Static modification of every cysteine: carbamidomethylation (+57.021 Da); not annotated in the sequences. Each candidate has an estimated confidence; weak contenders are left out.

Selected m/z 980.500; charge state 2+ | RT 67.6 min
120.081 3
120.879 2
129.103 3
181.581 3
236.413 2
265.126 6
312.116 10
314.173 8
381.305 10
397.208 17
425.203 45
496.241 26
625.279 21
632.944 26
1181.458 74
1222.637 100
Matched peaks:
m/z 1222.637: y10
m/z 312.116: b3 +[Gln->pyro-Glu]-QAE
m/z 425.203: b4 +I
m/z 496.241: b5 +A
m/z 625.279: b6 +E
m/z 129.103: y1-H2O
m/z 397.208: a4
m/z 314.173: AEI internal
m/z 120.081: Imm-F
ID: [Gln->pyro-Glu]-QAEIAELTEEQKEFIAK, probable, 90%
Modified residues: cyclisation to pyroglutamate on the N-terminus | Molecular formula: C87H138N20O31 | Calculated monoisotopic mass: 1958.9837 Da | Intensity explained: 66% | Organism: Chlamydomonas reinhardtii | Observed mass: 1958.985 Da | Order not fixed by the main ion series: Q1-E3, T8-K17

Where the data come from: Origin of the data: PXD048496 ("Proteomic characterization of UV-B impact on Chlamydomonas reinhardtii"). Taxon: Chlamydomonas reinhardtii. Experimental condition: material: cells, membrane-enriched pellet; treatment: UV-B; time: 16 h; medium: High Salt Medium. Proteolysis: trypsin. Acquisition instrument: Q Exactive HF.